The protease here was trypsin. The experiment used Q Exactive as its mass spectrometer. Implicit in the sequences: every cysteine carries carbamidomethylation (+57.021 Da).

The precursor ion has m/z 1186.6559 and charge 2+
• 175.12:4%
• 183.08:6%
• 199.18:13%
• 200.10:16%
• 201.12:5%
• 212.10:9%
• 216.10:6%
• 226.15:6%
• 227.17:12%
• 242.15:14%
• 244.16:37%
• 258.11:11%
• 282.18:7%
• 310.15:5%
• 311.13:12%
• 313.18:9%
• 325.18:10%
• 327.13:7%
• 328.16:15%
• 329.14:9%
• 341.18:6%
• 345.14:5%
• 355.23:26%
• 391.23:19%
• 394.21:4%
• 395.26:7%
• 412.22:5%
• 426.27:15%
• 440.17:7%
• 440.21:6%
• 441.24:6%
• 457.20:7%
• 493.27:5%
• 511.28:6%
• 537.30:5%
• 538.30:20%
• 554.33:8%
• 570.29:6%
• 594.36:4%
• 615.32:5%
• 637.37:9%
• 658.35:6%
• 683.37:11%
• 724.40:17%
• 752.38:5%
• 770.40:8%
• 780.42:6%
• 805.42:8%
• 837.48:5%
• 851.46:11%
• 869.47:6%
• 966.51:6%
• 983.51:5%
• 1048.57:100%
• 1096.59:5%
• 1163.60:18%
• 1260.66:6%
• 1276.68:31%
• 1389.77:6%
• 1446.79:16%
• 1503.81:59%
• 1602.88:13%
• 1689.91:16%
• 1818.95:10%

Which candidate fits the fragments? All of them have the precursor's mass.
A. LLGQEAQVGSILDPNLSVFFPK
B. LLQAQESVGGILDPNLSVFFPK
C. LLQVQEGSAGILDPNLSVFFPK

B; LLQAQESVGGILDPNLSVFFPK. Totals of matched b and y ions: 13 for A, 24 for B and 15 for C.

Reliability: highly likely
Assigned peaks:
* 244.16 = y2
* 391.23 = y3
* 538.30 = y4
* 637.37 = y5
* 724.40 = y6
* 837.48 = y7
* 1048.57 = y9
* 1163.60 = y10
* 1276.68 = y11
* 1389.77 = y12
* 1446.79 = y13
* 1503.81 = y14
* 1602.88 = y15
* 1689.91 = y16
* 1818.95 = y17
* 227.17 = b2
* 355.23 = b3
* 426.27 = b4
* 554.33 = b5
* 683.37 = b6
* 770.40 = b7
* 869.47 = b8
* 983.51 = b10
* 1096.59 = b11
* 226.15 = y2-H2O
* 537.30 = b5-NH3
* 752.38 = b7-H2O
* 851.46 = b8-H2O
* 199.18 = a2
* 200.10 = internal QA
* 201.12 = internal LS
* 212.10 = internal PN
* 242.15 = internal LQ
* 258.11 = internal QE
* 311.13 = internal AQE-H2O
* 313.18 = internal LQA
* 325.18 = internal PNL
* 327.13 = internal DPN
* 328.16 = internal QAQ
* 329.14 = internal AQE
* 345.14 = internal QES
* 412.22 = internal PNLS
* 440.21 = internal LDPN
* 441.24 = internal LQAQ
* 457.20 = internal QAQE
* 511.28 = internal PNLSV
* 658.35 = internal PNLSVF